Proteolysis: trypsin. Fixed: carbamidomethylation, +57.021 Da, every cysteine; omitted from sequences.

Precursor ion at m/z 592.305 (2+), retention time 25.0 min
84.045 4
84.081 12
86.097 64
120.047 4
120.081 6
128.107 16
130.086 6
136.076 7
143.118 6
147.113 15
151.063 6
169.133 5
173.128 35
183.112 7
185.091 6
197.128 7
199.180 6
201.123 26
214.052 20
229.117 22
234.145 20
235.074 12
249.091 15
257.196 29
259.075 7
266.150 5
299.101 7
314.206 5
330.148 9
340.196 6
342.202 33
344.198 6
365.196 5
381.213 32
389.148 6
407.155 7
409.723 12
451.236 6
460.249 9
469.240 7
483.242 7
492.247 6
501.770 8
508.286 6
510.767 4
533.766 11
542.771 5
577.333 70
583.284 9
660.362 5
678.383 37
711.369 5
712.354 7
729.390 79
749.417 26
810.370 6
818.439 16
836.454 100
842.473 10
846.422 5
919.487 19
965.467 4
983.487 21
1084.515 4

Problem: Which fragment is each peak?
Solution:
- 147.113: y1
- 234.145: y2
- 381.213: y3
- 577.333: y5
- 678.383: y6
- 749.417: y7
- 836.454: y8
- 983.487: y9
- 492.247: y9 2+
- 542.771: y10 2+
- 201.123: b2
- 130.086: y1-NH3
- 818.439: y8-H2O
- 409.723: y8-H2O 2+
- 919.487: y9-CH4SO
- 965.467: y9-H2O
- 460.249: y9-CH4SO 2+
- 483.242: y9-H2O 2+
- 533.766: y10-H2O 2+
- 183.112: b2-H2O
- 330.148: b3-H2O
- 173.128: a2
- 169.133: int PV-CO
- 197.128: int PV
- 235.074: int M[+15.9949]S
- 249.091: int TM[+15.9949]
- 344.198: int PVF
- 84.081: K-NH3 immonium
- 120.081: F immonium

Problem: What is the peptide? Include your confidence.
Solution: VTM[+15.9949]SATPVFSK
Est. probability: 0.99
Also possible: none found

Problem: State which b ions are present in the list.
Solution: b2.